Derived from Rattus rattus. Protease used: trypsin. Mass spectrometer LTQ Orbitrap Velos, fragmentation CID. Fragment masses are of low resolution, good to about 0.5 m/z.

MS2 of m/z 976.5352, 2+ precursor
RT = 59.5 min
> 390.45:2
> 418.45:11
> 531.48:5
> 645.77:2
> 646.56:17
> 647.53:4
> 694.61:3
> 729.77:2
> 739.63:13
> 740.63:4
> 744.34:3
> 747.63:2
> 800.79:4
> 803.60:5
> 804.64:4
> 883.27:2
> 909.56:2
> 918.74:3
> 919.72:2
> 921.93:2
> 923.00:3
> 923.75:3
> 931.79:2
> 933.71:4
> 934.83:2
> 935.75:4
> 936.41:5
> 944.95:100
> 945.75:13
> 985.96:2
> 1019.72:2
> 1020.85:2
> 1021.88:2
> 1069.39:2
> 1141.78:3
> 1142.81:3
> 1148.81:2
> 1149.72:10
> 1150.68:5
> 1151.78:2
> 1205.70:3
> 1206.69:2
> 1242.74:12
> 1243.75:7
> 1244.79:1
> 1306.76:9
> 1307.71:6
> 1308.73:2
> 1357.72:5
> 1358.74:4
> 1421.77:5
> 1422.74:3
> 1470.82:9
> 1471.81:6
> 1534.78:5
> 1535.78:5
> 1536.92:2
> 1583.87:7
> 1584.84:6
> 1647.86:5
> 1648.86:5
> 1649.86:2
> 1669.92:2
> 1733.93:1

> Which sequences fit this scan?
(+304.21)-LLDTGETDLM(+15.99)LAALR, very high

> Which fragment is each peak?
390.45	a1
418.45	b1
531.48	b2
646.56	b3
647.53	b3+i
747.63	b4
803.60	y7
918.74	y8
919.72	y8+i
933.71	b6
934.83	b6+i
1149.72	b8
1150.68	b8+i
1205.70	y11
1206.69	y11+i
1306.76	y12
1307.71	y12+i
1421.77	y13
1422.74	y13+i
1534.78	y14
1535.78	y14+i

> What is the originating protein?
Protein unc-45 homolog A (Unc45a, Q32PZ3, Rattus norvegicus), residues 203 to 217 (other genes whose proteins hold it: 1).

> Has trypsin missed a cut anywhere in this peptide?
No site was missed.

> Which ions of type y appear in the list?
y7, y8, y11, y12, y13 and y14.